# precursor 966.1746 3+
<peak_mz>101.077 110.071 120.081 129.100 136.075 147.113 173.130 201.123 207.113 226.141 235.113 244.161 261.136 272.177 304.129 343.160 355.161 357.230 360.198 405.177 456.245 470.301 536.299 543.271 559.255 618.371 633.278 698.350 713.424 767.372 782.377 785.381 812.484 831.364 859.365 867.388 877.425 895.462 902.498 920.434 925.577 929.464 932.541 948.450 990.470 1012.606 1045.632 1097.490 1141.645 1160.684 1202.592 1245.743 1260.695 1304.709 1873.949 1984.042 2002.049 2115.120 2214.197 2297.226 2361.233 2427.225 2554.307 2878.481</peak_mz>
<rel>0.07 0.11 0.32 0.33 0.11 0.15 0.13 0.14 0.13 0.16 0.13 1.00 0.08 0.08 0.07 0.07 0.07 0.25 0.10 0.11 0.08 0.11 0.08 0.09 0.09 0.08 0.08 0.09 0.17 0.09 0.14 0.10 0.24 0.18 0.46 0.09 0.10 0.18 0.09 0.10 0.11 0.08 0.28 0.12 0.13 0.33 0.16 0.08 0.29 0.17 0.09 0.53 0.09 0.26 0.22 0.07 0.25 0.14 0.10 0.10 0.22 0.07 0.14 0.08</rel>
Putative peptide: FSSTLM(ox)VIKPEQSQYESLVNEIIPK (confidence 99%)
Chemical formula: C130H210N30O42S
Share of listed intensity explained: 38%
Backbone bonds with an ion: 12 of 24
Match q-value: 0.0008
Observed mass: 2895.502 Da
Annotation:
* 147.113 = y1
* 713.424 = y6
* 812.484 = y7
* 925.577 = y8
* 1012.606 = y9
* 1141.645 = y10
* 1304.709 = y11
* 1873.949 = y16
* 2002.049 = y17
* 2115.120 = y18
* 2214.197 = y19
* 2361.233 = y20
* 782.377 = b7
* 895.462 = b8
* 1984.042 = y17-H2O
* 2297.226 = y20-CH4SO
* 304.129 = b3-H2O
* 405.177 = b4-H2O
* 207.113 = a2
* 343.160 = int VNE
* 355.161 = int PEQ
* 456.245 = int LVNE
* 120.081 = imm. F
* 136.075 = imm. Y

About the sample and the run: Cleaved with trypsin.